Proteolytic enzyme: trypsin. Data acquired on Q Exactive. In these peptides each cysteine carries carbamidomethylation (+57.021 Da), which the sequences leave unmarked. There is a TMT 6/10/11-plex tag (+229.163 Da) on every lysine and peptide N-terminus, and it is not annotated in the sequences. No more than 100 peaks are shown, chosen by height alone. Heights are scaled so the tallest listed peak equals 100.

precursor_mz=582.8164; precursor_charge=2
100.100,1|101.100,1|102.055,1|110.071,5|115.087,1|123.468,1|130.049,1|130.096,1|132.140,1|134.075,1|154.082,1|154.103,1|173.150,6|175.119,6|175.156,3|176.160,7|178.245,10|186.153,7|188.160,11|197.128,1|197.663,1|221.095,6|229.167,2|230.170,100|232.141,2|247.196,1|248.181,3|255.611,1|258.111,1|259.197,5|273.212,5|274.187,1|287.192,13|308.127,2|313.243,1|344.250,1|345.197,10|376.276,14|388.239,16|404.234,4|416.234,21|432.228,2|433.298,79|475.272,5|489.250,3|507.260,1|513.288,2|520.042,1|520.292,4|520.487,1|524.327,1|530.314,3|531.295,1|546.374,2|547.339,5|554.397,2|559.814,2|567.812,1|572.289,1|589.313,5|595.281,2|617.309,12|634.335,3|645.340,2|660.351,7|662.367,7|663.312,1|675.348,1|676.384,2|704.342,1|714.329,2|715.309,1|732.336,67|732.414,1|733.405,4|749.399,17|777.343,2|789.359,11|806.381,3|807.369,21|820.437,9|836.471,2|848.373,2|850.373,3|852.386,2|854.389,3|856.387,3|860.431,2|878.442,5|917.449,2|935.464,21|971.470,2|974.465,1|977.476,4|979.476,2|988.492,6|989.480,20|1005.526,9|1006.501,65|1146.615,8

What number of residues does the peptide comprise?
The peptide has 7 residues.

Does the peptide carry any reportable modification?
No modification to report.

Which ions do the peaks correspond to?
376.276: y1, 433.298: y2, 547.339: y3, 676.384: y4, 733.405: y5, 820.437: y6, 345.197: b1, 432.228: b2, 489.250: b3, 732.336: b5, 789.359: b6, 530.314: y3-NH3, 714.329: b5-H2O, 715.309: b5-NH3, 404.234: a2, 704.342: a5, 102.055: immonium E, 230.170: intact tag

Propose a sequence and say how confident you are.
1. DSGENGK - 0.90
Probably co-isolated: GESNDGK/2 at m/z 582.82, with 416.234: b2, 617.309: b4, 662.367: y4, 749.399: y5, 878.442: y6